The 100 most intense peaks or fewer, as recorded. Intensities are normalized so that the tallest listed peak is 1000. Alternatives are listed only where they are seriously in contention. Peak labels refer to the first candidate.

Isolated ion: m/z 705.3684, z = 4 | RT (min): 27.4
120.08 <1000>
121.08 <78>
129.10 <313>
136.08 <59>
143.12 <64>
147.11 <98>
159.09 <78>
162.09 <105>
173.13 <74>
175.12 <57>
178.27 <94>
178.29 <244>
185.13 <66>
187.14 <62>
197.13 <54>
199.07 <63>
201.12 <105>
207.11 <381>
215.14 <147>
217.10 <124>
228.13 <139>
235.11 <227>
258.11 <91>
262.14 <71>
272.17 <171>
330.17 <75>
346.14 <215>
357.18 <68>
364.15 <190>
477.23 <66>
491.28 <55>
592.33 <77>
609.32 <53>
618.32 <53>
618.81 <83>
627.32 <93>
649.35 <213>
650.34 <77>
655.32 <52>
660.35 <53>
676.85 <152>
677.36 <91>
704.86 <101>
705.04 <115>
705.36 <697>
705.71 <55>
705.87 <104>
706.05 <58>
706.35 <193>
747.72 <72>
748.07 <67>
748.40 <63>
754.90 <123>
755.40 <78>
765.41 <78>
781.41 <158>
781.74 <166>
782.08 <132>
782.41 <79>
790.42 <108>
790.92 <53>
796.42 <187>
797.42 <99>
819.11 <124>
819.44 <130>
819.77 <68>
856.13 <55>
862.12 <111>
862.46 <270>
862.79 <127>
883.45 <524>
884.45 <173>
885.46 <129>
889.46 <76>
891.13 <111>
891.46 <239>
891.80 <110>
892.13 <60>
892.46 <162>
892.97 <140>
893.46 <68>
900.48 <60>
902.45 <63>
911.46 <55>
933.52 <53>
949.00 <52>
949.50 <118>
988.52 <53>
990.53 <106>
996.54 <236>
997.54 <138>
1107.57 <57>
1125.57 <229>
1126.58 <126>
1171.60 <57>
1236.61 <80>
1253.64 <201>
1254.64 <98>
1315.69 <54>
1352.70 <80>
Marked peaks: 120.08 = imm. F; 121.08 = imm. F M+1; 129.10 = y1-H2O+; 147.11 = y1+; 173.13 = int(IS-CO); 187.14 = int(LT-CO); 197.13 = int(LT-H2O); 201.12 = int(IS); 207.11 = a2+; 215.14 = int(LT); 217.10 = b2-H2O+; 228.13 = int(VQ); 235.11 = b2+; 258.11 = int(QE); 262.14 = y2+; 330.17 = int(SEL); 346.14 = b3-H2O+; 357.18 = int(VQE); 364.15 = b3+; 477.23 = b4+; 491.28 = y4+; 592.33 = y5+; 618.32 = y11-H2O++; 618.81 = y11-NH3++; 627.32 = y11++; 649.35 = y6+; 676.85 = y12++; 677.36 = y12++ M+1; 747.72 = y21+++; 754.90 = y14++; 781.41 = y22+++; 781.74 = y22+++ M+1; 782.08 = y22+++ M+2; 782.41 = y22+++ M+3; 790.42 = y15++; 790.92 = y15++ M+1; 796.42 = y7+; 797.42 = y7+ M+1; 819.11 = y23+++; 819.44 = y23+++ M+1; 819.77 = y23+++ M+2; 862.12 = y24+++; 862.46 = y24+++ M+1; 862.79 = y24+++ M+2; 883.45 = y8+; 884.45 = y8+ M+1; 885.46 = y8+ M+2; 891.13 = y25+++; 891.46 = y25+++ M+1; 891.80 = y25+++ M+2; 892.13 = y25+++ M+3; 949.00 = y18++; 996.54 = y9+; 997.54 = y9+ M+1; 1107.57 = y10-H2O+; 1125.57 = y10+; 1126.58 = y10+ M+1; 1236.61 = y11-NH3+; 1253.64 = y11+; 1254.64 = y11+ M+1; 1352.70 = y12+
What it could be:
1) FSELTSEKLGFAGVVQEISFGTTKDK 0.99
PTMs: none
Error: +0.3 ppm
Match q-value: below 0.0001
Stretches of unproven order: S6-K8, L9-F11, G13-V14, T23-K24

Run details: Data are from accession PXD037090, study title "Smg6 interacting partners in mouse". The sample analysed here came from Mus musculus. Proteolytic enzyme: trypsin. Data were collected with HCD fragmentation on LTQ Orbitrap Elite.